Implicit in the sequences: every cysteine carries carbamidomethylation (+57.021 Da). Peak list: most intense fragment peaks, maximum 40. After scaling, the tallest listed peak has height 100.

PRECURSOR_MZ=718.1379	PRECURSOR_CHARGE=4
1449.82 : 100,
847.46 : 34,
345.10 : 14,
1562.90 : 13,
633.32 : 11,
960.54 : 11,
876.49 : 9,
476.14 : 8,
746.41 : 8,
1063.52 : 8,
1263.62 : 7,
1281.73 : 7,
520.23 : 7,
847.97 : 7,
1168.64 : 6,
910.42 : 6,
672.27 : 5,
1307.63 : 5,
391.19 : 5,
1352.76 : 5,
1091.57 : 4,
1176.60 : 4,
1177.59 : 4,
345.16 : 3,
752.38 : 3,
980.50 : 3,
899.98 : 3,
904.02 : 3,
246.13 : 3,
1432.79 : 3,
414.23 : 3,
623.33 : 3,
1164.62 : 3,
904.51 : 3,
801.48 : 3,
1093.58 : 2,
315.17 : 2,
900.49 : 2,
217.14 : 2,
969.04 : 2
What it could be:
1. VKYSPDMLELMLPAISNLTLPPRDR | 90%
Elemental formula: C128H213N33O37S2 | Error: -0.6 ppm | Bonds covered: 7 of 24 | Species: Nematostella vectensis | Measured neutral mass: 2868.522 Da | Order not fixed by the main ion series: V1-E9, S16-R25
Identified fragments:
315.17 ISN internal
623.33 y5-NH3+
904.02 y16++
1063.52 b9+
1168.64 y10+
1176.60 b10+
1281.73 y11+
1307.63 b11+
1352.76 y12+
1432.79 y13-NH3+
1449.82 y13+
1562.90 y14+

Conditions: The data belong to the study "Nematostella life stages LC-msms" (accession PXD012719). The sample comes from Nematostella vectensis. Protease for the digest: trypsin. MS instrument: Q Exactive. Peaks come from MaxQuant's processed lists, in which most multiply charged fragments are given as 1+.